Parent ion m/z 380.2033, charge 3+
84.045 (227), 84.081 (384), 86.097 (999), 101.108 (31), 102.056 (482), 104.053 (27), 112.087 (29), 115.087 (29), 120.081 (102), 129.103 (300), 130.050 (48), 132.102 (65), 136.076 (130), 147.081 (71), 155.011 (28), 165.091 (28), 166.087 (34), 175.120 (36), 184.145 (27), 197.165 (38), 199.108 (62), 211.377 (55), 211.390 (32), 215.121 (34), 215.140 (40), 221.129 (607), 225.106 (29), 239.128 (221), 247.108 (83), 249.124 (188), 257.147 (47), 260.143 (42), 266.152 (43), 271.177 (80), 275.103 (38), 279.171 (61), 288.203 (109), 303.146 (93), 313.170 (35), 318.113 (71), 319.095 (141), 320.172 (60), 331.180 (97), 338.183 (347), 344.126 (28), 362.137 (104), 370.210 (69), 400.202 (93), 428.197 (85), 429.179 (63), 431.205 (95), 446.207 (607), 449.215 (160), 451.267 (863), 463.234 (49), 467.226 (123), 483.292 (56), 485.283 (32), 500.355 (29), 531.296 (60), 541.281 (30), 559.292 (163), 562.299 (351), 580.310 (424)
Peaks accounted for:
- 84.045: imm. E-H2O
- 84.081: imm. K-NH3
- 86.097: imm. L/I
- 101.108: a1
- 102.056: imm. E
- 104.053: imm. M
- 112.087: imm. R-NH3
- 132.102: y1
- 136.076: imm. Y
- 260.143: b2
- 271.177: y2-NH3
- 288.203: y2
- 313.170: b3-H2O
- 318.113: internal MAD
- 320.172: internal YR
- 331.180: b3
- 428.197: b4-H2O
- 429.179: b4-NH3
- 431.205: internal EYR-H2O
- 446.207: b4
- 449.215: internal EYR
- 451.267: y3
- 531.296: a5
- 541.281: b5-H2O
- 559.292: b5
- 562.299: y4-H2O
- 580.310: y4
Peptide call: KMADIEYRL, 99%
Modifications: none | Calculated monoisotopic mass: 1137.5852 Da | Share of listed intensity explained: 63% | Source protein: Replication factor C subunit 5 (RFC5, P40937) | Protein's organism: Homo sapiens | Order not fixed by the main ion series: K1-M2

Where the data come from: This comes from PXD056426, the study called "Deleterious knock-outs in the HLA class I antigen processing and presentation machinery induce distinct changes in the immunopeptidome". Source organism: Homo sapiens. Experimental condition: strain: HAP1; material: cultured cells; extract: HLA class I immunopeptides (W6/32 immunoprecipitation). The peptides under study were measured in the absence of a protease digestion step. Note that the data were acquired on Q Exactive HF with HCD fragmentation.